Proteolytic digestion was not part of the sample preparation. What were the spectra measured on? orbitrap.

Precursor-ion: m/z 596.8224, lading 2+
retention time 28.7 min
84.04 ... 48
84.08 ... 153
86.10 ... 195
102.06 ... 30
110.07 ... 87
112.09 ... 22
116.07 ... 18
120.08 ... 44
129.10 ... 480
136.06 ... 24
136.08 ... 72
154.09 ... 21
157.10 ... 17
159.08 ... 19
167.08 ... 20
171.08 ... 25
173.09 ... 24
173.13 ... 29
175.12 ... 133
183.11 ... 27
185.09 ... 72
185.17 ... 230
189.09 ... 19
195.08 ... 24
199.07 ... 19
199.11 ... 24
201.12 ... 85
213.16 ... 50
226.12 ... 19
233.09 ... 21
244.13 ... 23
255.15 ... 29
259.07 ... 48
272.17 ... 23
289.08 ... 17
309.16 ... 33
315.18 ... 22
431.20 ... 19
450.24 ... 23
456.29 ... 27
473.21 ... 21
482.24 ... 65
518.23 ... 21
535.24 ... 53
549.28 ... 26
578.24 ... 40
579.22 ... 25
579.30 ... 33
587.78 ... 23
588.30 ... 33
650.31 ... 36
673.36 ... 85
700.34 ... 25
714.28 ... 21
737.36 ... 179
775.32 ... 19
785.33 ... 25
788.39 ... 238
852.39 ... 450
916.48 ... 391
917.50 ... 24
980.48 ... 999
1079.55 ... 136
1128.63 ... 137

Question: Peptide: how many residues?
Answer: A total of 11 residues.

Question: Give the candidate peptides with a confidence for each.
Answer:
- LVKDSTGM(ox)LGR - very high

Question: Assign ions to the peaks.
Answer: 175.12 (y1); 549.28 (y5); 737.36 (y7); 852.39 (y8); 980.48 (y9); 1079.55 (y10); 213.16 (b2); 456.29 (b4); 673.36 (y7-CH4SO); 788.39 (y8-CH4SO); 482.24 (y9-NH3^2); 185.17 (a2); 159.08 (int TG); 171.08 (int ST-H2O); 189.09 (int ST); 244.13 (int KD); 84.08 (immonium K-NH3); 86.10 (immonium L/I); 112.09 (immonium R-NH3)

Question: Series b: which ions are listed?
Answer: b2 and b4.

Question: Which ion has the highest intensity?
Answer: The peak at m/z 980.48 is the ion y9, which here means the last 9 residues (KDSTGMLGR), charge 1+.

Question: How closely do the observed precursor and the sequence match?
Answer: The computed m/z is 596.8214; the error is therefore +1.8 ppm.